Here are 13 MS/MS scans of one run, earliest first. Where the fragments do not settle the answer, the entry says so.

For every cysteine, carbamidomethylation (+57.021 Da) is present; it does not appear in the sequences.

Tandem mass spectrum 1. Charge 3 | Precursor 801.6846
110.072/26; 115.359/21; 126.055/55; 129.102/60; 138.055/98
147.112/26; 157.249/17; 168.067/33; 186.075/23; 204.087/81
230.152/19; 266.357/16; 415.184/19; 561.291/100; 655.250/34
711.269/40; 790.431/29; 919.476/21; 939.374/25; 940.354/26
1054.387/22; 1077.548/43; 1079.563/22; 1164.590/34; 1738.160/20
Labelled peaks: [(110.072, "H immonium"), (129.102, "y1-H2O"), (147.112, "y1"), (230.152, "y2-H2O"), (415.184, "int PDTT"), (561.291, "y5"), (655.250, "b13-NH3^2+"), (711.269, "b7"), (790.431, "y7"), (919.476, "y8"), (939.374, "b9"), (1054.387, "b10"), (1077.548, "y10"), (1164.590, "y11")]
Call: ANSEHN(+0.98)GPMDGQSGTETKPDTTK (0.55); or AN(+0.98)SEHNGPMDGQSGTETKPDTTK (0.30)
Same sequence; the site is what is uncertain.
Protein match: Heat shock 70 kDa protein 4L (HSPA4L, G1U0U5)

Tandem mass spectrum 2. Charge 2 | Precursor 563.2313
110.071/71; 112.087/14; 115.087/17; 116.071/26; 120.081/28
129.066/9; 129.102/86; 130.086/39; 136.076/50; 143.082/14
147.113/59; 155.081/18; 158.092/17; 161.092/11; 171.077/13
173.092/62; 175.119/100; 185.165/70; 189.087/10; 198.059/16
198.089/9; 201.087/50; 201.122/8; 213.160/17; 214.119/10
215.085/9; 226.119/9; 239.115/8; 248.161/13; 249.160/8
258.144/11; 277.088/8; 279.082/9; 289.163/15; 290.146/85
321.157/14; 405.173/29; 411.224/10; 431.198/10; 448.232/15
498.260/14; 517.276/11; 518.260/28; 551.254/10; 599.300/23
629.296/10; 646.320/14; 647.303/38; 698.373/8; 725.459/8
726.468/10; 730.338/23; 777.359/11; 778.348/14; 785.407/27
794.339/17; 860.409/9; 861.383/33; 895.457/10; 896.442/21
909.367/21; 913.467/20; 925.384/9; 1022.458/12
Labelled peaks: [(112.087, "R-NH3 immonium"), (158.092, "y1-NH3"), (173.092, "a2"), (175.119, "y1"), (201.087, "b2"), (290.146, "y2"), (405.173, "y3"), (518.260, "y4"), (629.296, "y5-H2O"), (647.303, "y5"), (730.338, "y6-CH4SO"), (794.339, "y6"), (861.383, "y7-CH4SO"), (925.384, "y7")]
Call: AEMM(+15.99)ELN(+0.98)DR (0.85); or AEM(+15.99)MELN(+0.98)DR (0.15)
Same sequence; the site is what is uncertain.
Theoretical neutral mass: 1124.4478 Da
Protein match: Glial fibrillary acidic protein (GFAP, A0A5F9CMJ0)

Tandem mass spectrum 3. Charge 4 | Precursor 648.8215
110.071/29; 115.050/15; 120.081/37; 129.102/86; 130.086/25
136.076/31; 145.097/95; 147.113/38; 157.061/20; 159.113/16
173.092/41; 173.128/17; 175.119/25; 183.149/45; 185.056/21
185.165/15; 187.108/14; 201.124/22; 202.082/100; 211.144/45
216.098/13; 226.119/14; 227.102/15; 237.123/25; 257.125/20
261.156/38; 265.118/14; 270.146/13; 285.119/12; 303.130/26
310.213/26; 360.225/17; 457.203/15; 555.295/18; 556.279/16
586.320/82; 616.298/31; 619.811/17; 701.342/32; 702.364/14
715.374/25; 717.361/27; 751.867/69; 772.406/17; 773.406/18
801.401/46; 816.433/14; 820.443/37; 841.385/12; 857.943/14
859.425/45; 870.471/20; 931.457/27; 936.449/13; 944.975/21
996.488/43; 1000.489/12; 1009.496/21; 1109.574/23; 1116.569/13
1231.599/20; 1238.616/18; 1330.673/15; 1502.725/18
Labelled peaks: [(110.071, "H immonium"), (115.050, "int GG"), (129.102, "y1-H2O"), (130.086, "y1-NH3"), (136.076, "Y immonium"), (145.097, "a2"), (147.113, "y1"), (159.113, "int SV-CO"), (173.092, "b2"), (173.128, "int SL-CO"), (187.108, "int SV"), (201.124, "int SL"), (216.098, "int GGT"), (227.102, "int PE"), (237.123, "int TY-CO"), (265.118, "int TY"), (303.130, "int GGTS"), (457.203, "b6-H2O"), (555.295, "y9^2+"), (556.279, "b7-H2O"), (616.298, "y5"), (619.811, "y10^2+"), (701.342, "y11^2+"), (751.867, "y12^2+"), (801.401, "y13^2+"), (857.943, "y14^2+"), (859.425, "y7"), (944.975, "y16^2+"), (996.488, "y8"), (1000.489, "y17-H2O^2+"), (1009.496, "y17^2+"), (1109.574, "y9"), (1238.616, "y10"), (1502.725, "y12")]
Call: TAGGTSVESSLVTYELHSRPEQDK as its M+1 isotope (0.99)
Theoretical neutral mass: 2590.2511 Da
Protein match: Dynactin subunit 2 (DCTN2, A0A5F9CQD4)

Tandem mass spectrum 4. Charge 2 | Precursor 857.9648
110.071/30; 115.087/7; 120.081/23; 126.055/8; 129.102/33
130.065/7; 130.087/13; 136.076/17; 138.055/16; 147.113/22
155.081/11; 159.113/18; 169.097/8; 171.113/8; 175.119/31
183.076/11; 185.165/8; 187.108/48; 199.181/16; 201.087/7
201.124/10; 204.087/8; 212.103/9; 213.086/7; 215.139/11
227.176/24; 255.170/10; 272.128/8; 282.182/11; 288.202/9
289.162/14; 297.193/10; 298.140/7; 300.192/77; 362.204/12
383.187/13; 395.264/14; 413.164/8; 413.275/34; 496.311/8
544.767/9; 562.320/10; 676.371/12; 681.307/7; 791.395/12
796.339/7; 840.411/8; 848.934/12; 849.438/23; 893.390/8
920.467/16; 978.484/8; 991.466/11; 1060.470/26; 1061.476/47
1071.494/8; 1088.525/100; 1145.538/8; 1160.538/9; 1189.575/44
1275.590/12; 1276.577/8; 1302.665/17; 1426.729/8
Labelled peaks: [(129.102, "y1-H2O"), (130.087, "y1-NH3"), (147.113, "y1"), (159.113, "a2"), (169.097, "b2-H2O"), (183.076, "int AE-H2O"), (187.108, "b2"), (199.181, "int IL-CO"), (201.087, "int AE"), (201.124, "int SL"), (215.139, "int LT"), (227.176, "int IL"), (282.182, "b3-H2O"), (298.140, "int PAE"), (300.192, "b3"), (362.204, "y3"), (395.264, "b4-H2O"), (413.275, "b4"), (544.767, "y10^2+"), (562.320, "y5"), (676.371, "y6"), (791.395, "y7"), (991.466, "y9"), (1071.494, "y10-NH3"), (1088.525, "y10"), (1189.575, "y11"), (1302.665, "y12")]
Call: SVILLTPAEDNSLSQK (0.99)
Theoretical neutral mass: 1713.9149 Da
Protein match: A-type potassium channel modulatory protein DPP6 (DPP6, A0A5F9CZP5)
Peptide ends: one end was not made by the enzyme

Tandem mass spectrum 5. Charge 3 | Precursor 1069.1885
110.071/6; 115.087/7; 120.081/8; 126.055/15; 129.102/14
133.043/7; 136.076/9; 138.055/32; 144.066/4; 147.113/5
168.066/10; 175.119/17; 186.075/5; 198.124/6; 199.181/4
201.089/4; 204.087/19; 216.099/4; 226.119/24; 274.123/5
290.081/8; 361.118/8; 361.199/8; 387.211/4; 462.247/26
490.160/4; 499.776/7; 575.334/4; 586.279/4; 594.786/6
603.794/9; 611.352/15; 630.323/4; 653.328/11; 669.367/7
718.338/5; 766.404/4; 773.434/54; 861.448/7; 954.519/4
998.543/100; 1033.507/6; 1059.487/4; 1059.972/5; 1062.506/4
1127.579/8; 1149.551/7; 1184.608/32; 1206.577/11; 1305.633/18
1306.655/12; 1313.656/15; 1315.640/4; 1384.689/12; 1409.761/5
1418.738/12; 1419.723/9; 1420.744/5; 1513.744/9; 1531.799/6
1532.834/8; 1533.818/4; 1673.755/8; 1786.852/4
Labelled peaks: [(133.043, "C(cam) immonium"), (136.076, "Y immonium"), (175.119, "y1"), (198.124, "int PQ-CO"), (201.089, "int EA"), (216.099, "int QS"), (226.119, "int PQ"), (274.123, "int LC"), (290.081, "int CE"), (361.118, "int CEA"), (361.199, "y2"), (462.247, "y3"), (490.160, "int CEAE"), (499.776, "y8^2+"), (575.334, "y4"), (594.786, "b13-H2O^2+"), (603.794, "b13^2+"), (611.352, "b6"), (653.328, "b14^2+"), (766.404, "b16^2+"), (773.434, "y6"), (861.448, "b8"), (998.543, "y8"), (1062.506, "b11"), (1127.579, "y9"), (1149.551, "b12"), (1184.608, "y10"), (1206.577, "b13"), (1305.633, "b14"), (1313.656, "y11"), (1315.640, "b26^2+"), (1384.689, "y12"), (1418.738, "b15"), (1513.744, "y13"), (1531.799, "b16"), (1673.755, "y14"), (1786.852, "y15")]
Call: KPQSAVYSSGGSGVLLCEAEGEPQPTITWR as its M+1 isotope (0.99)
Theoretical neutral mass: 3203.5557 Da
Protein match: Neural cell adhesion molecule L1-like protein (CHL1, G1SLX1)

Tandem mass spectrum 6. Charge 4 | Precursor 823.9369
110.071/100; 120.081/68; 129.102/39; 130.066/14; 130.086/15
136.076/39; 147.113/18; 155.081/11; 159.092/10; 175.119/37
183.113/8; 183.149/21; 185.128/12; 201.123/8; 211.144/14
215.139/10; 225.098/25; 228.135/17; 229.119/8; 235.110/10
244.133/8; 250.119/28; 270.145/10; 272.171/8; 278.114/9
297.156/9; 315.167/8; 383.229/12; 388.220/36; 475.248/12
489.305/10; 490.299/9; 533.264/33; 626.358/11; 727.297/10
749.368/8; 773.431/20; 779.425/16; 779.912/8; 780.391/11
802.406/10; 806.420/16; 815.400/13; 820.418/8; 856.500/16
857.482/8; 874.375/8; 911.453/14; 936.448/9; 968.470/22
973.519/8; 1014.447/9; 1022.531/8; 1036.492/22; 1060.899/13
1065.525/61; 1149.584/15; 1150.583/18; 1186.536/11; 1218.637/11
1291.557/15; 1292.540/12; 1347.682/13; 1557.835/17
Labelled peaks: [(110.071, "H immonium"), (120.081, "F immonium"), (129.102, "y1-H2O"), (130.086, "y1-NH3"), (147.113, "y1"), (201.123, "y2-NH3"), (228.135, "b2"), (297.156, "b3-H2O"), (315.167, "b3"), (489.305, "y5"), (626.358, "y6"), (773.431, "y7"), (779.425, "y15^2+"), (973.519, "b17^2+"), (1022.531, "y28^3+"), (1218.637, "y12"), (1347.682, "y13"), (1557.835, "y15")]
Call: LNSVQN(+0.98)SERPLFLVHPIEGSTTVFHSLAAK (0.75); or LNSVQ(+0.98)NSERPLFLVHPIEGSTTVFHSLAAK (0.05); or other (0.20)
Same sequence; the site is what is uncertain.
Protein match: Fatty acid synthase (FASN, T2FI70)

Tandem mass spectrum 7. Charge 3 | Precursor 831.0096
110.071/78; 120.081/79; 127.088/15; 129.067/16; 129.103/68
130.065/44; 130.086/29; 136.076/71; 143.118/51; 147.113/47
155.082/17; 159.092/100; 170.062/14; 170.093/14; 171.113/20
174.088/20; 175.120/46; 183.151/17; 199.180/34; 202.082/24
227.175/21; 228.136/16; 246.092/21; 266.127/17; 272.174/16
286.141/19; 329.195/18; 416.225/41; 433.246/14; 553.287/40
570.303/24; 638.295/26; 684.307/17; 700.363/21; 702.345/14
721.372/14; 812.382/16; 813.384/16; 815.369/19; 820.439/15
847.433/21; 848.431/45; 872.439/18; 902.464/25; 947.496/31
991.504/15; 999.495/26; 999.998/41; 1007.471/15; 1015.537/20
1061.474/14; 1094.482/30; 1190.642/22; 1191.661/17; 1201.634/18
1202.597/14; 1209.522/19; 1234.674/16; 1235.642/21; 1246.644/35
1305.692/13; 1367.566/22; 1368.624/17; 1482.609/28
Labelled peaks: [(110.071, "H immonium"), (120.081, "F immonium"), (174.088, "a2"), (175.120, "y1"), (202.082, "b2"), (272.174, "y2"), (286.141, "int DGL"), (329.195, "y3"), (416.225, "y4"), (553.287, "y5"), (684.307, "y12^2+"), (700.363, "y6"), (847.433, "y7"), (848.431, "y7 iso1"), (1007.471, "y8"), (1094.482, "y9"), (1209.522, "y10"), (1367.566, "y12"), (1482.609, "y13")]
Call: NSEDGLNMFDGTDSCFFHSGPR as its M+1 isotope (0.95)
Theoretical neutral mass: 2489.0012 Da
Protein match: 1,4-alpha-glucan-branching enzyme (GBE1, A0A5F9C8G2)

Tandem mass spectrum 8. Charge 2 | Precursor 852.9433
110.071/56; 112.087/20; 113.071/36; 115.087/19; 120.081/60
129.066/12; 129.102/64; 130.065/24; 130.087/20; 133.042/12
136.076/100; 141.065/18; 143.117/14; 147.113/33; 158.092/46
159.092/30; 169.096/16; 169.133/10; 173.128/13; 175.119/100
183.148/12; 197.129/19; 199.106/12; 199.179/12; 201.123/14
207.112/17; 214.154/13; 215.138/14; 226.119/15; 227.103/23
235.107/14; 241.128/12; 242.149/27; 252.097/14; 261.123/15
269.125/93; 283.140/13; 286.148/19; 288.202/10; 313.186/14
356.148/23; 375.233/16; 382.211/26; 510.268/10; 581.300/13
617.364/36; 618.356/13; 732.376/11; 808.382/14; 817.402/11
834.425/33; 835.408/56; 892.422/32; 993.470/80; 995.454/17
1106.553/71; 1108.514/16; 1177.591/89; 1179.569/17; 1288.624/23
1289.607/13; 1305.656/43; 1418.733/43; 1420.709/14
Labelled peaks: [(112.087, "R-NH3 immonium"), (133.042, "C(cam) immonium"), (158.092, "y1-NH3"), (173.128, "int SL-CO"), (175.119, "y1"), (197.129, "int LT-H2O"), (201.123, "int SL"), (214.154, "int LQ-CO"), (215.138, "int LT"), (242.149, "int LQ"), (269.125, "b2-NH3"), (286.148, "b2"), (288.202, "y2"), (313.186, "int LQA"), (375.233, "y3"), (382.211, "b3-NH3"), (510.268, "b4-NH3"), (581.300, "b5-NH3"), (617.364, "y5"), (892.422, "y7"), (993.470, "y8"), (1106.553, "y9"), (1177.591, "y10"), (1288.624, "y11-NH3"), (1305.656, "y11"), (1418.733, "y12")]
Call: RQ(+0.98)LQALTCDLESLR as its M+1 isotope (0.90)
Theoretical neutral mass: 1702.8672 Da
Protein match: Glial fibrillary acidic protein (GFAP, A0A5F9CMJ0)

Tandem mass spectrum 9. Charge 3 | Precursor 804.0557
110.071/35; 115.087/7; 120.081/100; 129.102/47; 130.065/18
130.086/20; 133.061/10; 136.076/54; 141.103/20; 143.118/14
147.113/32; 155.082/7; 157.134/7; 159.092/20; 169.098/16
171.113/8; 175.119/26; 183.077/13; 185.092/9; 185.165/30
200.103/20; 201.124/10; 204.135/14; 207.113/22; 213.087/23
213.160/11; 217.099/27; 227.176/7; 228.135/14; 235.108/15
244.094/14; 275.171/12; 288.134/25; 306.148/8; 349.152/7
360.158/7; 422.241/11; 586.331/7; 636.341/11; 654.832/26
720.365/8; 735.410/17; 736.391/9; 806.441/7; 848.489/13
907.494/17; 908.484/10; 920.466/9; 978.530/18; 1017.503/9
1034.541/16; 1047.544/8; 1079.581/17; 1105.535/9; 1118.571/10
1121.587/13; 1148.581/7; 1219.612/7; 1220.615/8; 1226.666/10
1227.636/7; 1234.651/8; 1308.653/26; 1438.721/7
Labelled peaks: [(120.081, "F immonium"), (129.102, "y1-H2O"), (130.086, "y1-NH3"), (147.113, "y1"), (159.092, "W immonium"), (183.077, "b2-NH3"), (200.103, "b2"), (1034.541, "y8"), (1105.535, "y19^2+"), (1121.587, "y9")]
Call: AQQFDQAADAELSWITETEKK as its M+1 isotope (0.90)
Theoretical neutral mass: 2408.1496 Da
Protein match: Dystonin (DST, G1T6S4)

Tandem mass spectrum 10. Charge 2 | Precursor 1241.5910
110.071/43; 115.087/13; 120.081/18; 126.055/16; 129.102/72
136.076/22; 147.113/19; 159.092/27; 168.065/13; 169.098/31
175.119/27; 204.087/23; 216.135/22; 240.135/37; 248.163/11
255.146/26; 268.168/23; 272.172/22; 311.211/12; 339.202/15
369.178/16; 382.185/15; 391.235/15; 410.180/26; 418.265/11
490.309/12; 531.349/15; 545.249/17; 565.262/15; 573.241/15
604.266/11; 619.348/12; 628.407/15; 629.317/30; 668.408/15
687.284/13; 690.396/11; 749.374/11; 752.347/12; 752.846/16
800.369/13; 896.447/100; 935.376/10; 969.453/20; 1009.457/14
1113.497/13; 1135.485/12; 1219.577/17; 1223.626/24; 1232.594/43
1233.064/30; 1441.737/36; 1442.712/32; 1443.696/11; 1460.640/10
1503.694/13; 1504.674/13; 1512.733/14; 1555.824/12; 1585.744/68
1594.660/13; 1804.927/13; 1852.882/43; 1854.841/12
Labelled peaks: [(120.081, "F immonium"), (136.076, "Y immonium"), (159.092, "W immonium"), (175.119, "y1"), (255.146, "y2-NH3"), (268.168, "int PLG"), (272.172, "y2"), (339.202, "int APLG"), (629.317, "b5"), (749.374, "y5"), (896.447, "y6"), (969.453, "b9"), (1512.733, "y12"), (1585.744, "b15"), (1852.882, "y16")]
Call: GTWQRPGGEAPLGYDFWYQPR as its M+1 isotope (0.90)
Theoretical neutral mass: 2480.1662 Da
Protein match: Methanethiol oxidase (SELENBP1, A0A5F9D1J7)

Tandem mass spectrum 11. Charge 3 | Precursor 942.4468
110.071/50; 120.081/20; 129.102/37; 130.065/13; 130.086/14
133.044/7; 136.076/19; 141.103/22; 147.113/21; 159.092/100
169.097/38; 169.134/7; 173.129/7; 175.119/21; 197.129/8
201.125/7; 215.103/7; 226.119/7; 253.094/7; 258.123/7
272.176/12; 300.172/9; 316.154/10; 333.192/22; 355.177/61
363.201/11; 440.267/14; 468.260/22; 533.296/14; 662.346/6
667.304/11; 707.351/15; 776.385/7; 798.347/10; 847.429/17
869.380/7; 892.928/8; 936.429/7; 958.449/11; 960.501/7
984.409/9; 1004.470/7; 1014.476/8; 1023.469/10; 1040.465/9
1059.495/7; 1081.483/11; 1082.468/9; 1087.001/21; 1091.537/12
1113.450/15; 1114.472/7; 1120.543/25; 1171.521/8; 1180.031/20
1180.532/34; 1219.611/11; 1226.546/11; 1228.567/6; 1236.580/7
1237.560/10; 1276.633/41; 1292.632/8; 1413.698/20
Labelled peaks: [(110.071, "H immonium"), (129.102, "y1-H2O"), (130.086, "y1-NH3"), (147.113, "y1"), (159.092, "W immonium"), (215.103, "b2"), (316.154, "b3"), (333.192, "y2"), (667.304, "b6"), (798.347, "b7"), (869.380, "b8"), (936.429, "precursor-H2O^3+"), (984.409, "b9"), (1014.476, "y19^2+"), (1081.483, "b21-H2O^2+"), (1091.537, "y10"), (1113.450, "b10"), (1226.546, "b11")]
Call: VDTVN(+0.98)HMADELINSGHSDAATIAEWK (0.85); or other (0.15)
Theoretical neutral mass: 2824.2974 Da
Protein match: Spectrin beta, non-erythrocytic 1 (A0A5F9C4N0)

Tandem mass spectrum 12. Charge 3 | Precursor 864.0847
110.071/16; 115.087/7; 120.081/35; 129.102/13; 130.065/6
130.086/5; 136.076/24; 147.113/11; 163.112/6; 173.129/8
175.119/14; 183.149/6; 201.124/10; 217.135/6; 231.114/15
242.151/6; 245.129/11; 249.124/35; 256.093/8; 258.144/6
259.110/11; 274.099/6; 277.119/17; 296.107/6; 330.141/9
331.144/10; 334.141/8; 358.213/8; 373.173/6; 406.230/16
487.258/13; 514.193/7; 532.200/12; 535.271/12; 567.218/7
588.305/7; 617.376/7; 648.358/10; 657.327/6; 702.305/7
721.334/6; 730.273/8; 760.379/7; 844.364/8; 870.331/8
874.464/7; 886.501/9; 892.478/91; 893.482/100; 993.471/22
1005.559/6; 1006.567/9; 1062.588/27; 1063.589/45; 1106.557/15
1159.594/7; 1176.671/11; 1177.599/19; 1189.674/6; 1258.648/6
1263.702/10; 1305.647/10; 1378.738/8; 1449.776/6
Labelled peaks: [(110.071, "H immonium"), (136.076, "Y immonium"), (175.119, "y1"), (358.213, "y3-NH3"), (487.258, "y4-NH3"), (567.218, "b5"), (730.273, "b6"), (993.471, "y8"), (1106.557, "y9"), (1159.594, "y10-H2O"), (1177.599, "y10"), (1305.647, "y11")]
Call: HEANDYRRQ(+0.98)LQALTCDLESLR as its M+1 isotope (0.45); or HEANDYRRQLQALTCDLESLR as its M+2 isotope (0.30); or HEANDYRRQLQ(+0.98)ALTCDLESLR as its M+1 isotope (0.10); or HEAN(+0.98)DYRRQLQALTCDLESLR as its M+1 isotope (0.05); or other (0.10)
Either deamidation, or the instrument picked a heavier isotope.
Protein match: Glial fibrillary acidic protein (GFAP, A0A5F9CMJ0)

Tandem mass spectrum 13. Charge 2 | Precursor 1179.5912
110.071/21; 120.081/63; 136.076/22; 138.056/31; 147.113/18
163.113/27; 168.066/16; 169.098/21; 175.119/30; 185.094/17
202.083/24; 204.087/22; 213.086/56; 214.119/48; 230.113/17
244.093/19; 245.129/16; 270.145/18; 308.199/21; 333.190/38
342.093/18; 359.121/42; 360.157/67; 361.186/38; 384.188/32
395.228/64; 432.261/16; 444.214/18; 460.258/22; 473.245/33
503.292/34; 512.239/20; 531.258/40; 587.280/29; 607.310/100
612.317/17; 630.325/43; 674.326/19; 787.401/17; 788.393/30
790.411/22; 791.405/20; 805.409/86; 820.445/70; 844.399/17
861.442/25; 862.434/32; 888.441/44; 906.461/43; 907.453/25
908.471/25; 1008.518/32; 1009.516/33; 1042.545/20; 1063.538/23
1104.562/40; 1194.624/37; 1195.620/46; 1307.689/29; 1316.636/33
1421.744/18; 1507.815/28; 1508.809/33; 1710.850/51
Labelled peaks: [(120.081, "F immonium"), (136.076, "Y immonium"), (175.119, "y1"), (244.093, "b2"), (342.093, "b3-NH3"), (359.121, "b3"), (503.292, "y5"), (790.411, "y8"), (861.442, "y9"), (1008.518, "y10"), (1009.516, "y10 iso1"), (1194.624, "y12"), (1195.620, "y12 iso1"), (1307.689, "y13"), (1507.815, "y15"), (1508.809, "y15 iso1")]
Call: DQDLNTYSLLSVFAATDGGITR as its M+1 isotope (0.85); or other (0.15)
Theoretical neutral mass: 2356.1547 Da
Protein match: Calcium voltage-gated channel auxiliary subunit alpha2delta 2 (CACNA2D2, G1TWP7)

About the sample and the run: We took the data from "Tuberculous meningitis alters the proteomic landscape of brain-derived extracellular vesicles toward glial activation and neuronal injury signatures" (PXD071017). The biological material was derived from Oryctolagus cuniculus. Experimental condition: material: brain-derived extracellular vesicles. The digesting enzyme was trypsin. The peptides were measured on Orbitrap Exploris 240.